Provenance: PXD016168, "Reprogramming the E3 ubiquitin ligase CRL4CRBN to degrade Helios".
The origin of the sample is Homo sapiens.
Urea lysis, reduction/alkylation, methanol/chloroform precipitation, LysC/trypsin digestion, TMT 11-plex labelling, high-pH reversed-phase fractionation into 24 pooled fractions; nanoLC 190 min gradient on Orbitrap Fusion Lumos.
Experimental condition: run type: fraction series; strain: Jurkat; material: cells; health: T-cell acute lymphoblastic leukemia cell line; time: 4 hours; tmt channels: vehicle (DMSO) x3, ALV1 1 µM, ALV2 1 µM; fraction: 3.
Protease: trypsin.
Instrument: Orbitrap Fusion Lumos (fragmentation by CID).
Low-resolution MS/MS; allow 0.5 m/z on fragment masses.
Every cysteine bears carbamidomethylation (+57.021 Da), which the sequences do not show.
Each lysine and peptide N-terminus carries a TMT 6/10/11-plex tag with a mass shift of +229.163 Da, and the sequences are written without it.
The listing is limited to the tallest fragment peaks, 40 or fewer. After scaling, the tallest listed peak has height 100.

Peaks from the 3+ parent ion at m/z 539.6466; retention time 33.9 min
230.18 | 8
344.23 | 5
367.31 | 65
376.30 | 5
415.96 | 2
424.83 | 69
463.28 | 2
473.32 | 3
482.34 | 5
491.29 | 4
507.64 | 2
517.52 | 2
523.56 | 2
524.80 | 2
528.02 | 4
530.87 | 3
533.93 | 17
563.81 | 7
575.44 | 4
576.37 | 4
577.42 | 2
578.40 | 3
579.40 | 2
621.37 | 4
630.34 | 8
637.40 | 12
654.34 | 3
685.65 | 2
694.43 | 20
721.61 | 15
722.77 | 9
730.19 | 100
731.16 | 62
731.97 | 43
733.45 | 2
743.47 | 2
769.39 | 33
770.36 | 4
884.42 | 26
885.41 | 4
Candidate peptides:
1. NFYDDKK (99%)
Mods: only the fixed ones; Molecular formula: C66[13C]12H120N13[15N]3O20; Share of listed intensity explained: 47%; Backbone bonds with an ion: 6 of 6; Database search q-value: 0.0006; From protein: WD repeat-containing protein 75 (WDR75, Q8IWA0); Protein positions: 232-238; Taxon: Homo sapiens; Order not fixed by the main ion series: none
Fragment annotation: 376.30 -> y(1)+, 733.45 -> y(2)+, 367.31 -> y(2)++, 424.83 -> y(3)++, 482.34 -> y(4)++, 563.81 -> y(5)++, 637.40 -> y(6)++, 344.23 -> b(1)+, 491.29 -> b(2)+, 654.34 -> b(3)+, 769.39 -> b(4)+, 884.42 -> b(5)+, 621.37 -> b(6)++, 463.28 -> a(2)+, 533.93 -> precursor-H2O+++, 770.36 -> b(4)+ iso1, 885.41 -> b(5)+ iso1